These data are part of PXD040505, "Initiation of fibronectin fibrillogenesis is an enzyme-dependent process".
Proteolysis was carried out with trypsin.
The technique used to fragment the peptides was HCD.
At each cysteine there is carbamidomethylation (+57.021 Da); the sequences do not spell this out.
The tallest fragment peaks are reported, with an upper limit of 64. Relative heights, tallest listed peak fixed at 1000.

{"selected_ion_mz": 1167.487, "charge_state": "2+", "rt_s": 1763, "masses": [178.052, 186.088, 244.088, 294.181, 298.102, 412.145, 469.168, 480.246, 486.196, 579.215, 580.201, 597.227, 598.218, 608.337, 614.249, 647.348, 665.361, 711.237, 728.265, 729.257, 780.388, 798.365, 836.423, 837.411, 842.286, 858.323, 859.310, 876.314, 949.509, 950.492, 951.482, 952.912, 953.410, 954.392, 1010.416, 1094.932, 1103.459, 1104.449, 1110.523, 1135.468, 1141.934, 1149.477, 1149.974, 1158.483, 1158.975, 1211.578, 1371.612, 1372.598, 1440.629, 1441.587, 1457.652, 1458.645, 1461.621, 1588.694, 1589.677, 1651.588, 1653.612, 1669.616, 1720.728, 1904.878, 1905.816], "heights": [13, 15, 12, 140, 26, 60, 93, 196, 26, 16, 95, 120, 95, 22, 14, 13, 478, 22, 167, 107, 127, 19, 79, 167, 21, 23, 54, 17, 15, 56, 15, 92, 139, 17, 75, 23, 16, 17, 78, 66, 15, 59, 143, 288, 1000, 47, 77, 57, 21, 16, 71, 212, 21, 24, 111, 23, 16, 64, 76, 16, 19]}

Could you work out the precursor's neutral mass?
2332.959 Da = 2 × (m/z − 1.00728).

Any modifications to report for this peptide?
Yes. To report: deamidation on N15.

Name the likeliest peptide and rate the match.
QGENGQMMSCTCLGN(deam)GKGEFK
Probability correct: 99%
Close rivals: n/a

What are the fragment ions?
294.181 -> y2; 480.246 -> y4; 608.337 -> y5; 665.361 -> y6; 780.388 -> y7; 837.411 -> y8; 950.492 -> y9; 1110.523 -> y10; 1211.578 -> y11; 1371.612 -> y12; 1458.645 -> y13; 1589.677 -> y14; 1720.728 -> y15; 1905.816 -> y17; 953.410 -> y17(2+); 1010.416 -> y18(2+); 1103.459 -> y20(2+); 186.088 -> b2; 486.196 -> b5; 614.249 -> b6; 1669.616 -> b15; 647.348 -> y6-H2O; 1440.629 -> y13-H2O; 1441.587 -> y13-NH3; 1094.932 -> y20-NH3(2+); 298.102 -> b3-NH3; 412.145 -> b4-NH3; 469.168 -> b5-NH3; 597.227 -> b6-NH3; 728.265 -> b7-NH3; 858.323 -> b8-H2O; 859.310 -> b8-NH3; 1651.588 -> b15-H2O; 1158.483 -> precursor-H2O(2+); 1158.975 -> precursor-NH3(2+)

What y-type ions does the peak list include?
y2, y4, y5, y6, y7, y8, y9, y10, y11, y12, y13, y14, y15, y17, y18 and y20.